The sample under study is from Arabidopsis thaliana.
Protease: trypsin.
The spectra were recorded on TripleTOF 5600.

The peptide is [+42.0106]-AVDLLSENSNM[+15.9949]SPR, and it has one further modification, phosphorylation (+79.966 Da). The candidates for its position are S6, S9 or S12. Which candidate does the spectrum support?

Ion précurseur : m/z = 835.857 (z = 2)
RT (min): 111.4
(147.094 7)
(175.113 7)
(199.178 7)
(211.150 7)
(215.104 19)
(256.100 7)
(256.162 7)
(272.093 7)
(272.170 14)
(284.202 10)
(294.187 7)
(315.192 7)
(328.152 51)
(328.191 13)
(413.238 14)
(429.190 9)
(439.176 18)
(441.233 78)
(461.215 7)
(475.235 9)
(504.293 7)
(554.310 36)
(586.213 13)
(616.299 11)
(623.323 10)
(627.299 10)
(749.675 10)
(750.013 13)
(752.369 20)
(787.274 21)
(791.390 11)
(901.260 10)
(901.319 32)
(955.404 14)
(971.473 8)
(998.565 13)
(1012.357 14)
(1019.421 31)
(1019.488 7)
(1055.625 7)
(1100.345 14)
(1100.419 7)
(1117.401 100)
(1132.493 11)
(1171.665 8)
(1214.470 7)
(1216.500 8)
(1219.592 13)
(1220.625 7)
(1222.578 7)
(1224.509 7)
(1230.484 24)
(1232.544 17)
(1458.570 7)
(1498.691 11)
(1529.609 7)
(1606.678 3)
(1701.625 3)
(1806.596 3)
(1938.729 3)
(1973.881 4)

The modification sits at S12, so the peptide is [+42.0106]-AVDLLSENSNM[+15.9949]S[+79.9663]PR. y3 at 439.176, y4 at 586.213 and b11 at 1232.544 will fit S12 but will not fit S9. The assignment to S12 agrees with y3 at 439.176, y6 at 787.274 and y7 at 901.319, while the assignment to S6 does not.

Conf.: 98%
Fragment ions:
272.170 → y2
439.176 → y3
586.213 → y4
787.274 → y6
901.319 → y7
1117.401 → y9
1230.484 → y10
1458.570 → y12
328.152 → b3
441.233 → b4
554.310 → b5
971.473 → b9
1232.544 → b11
1012.357 → y8-H2O
1019.421 → y9-H3PO4
1132.493 → y10-H3PO4
752.369 → b7-H2O
413.238 → a4
215.104 → internal VD